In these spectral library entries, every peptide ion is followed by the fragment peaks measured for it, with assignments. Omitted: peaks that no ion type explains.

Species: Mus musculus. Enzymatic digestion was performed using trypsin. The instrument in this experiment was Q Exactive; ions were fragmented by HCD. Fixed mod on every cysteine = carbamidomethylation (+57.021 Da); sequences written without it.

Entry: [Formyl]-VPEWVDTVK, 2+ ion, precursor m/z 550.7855
159.091=80.9 = imm W; 225.123=79.3 = b2; 246.181=29.8 = y2; 326.170=9.5 = a3; 347.228=48.7 = y3
354.167=19.2 = b3; 401.182=19.5 = int(WVD); 413.180=19.0 = int(PEW); 462.256=55.0 = y4; 487.251=19.2 = y8^2
502.226=18.8 = int(WVDT); 561.324=56.8 = y5; 747.403=100.0 = y6; 858.434=20.1 = y7-H2O; 876.447=65.6 = y7
Reliability: 85%